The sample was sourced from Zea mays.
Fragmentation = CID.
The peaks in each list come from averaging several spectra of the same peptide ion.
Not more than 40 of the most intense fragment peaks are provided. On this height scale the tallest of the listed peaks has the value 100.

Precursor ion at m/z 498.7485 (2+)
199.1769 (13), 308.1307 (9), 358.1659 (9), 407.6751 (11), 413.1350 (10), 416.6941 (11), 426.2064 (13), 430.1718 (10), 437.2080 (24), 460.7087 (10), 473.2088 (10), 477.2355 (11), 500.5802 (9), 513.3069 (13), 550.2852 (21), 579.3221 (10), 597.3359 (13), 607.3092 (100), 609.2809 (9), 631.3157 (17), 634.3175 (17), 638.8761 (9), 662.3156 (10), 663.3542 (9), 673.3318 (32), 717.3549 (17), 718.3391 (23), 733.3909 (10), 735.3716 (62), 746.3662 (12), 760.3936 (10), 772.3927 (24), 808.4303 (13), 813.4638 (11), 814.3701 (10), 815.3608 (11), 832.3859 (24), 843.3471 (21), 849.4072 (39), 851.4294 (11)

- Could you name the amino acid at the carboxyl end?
  The residue is arginine (R).

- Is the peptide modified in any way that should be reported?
  No, there is none to report.

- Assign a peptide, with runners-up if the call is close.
  * FNQGLFDR, probability 0.99

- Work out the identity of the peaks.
  607.3092 y5 | 735.3716 y6 | 849.4072 y7 | 437.2080 y3 | 832.3859 y7-NH3 | 718.3391 y6-NH3 | 550.2852 y4 | 717.3549 y6-H2O | 416.6941 y7-NH3 2+ | 430.1718 b4-NH3

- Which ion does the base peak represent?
  Assignment for m/z 607.3092: y5, i.e. the last 5 residues (GLFDR), charge 1+.

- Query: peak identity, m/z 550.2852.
  Assignment for m/z 550.2852: y4, i.e. the last 4 residues (LFDR), charge 1+.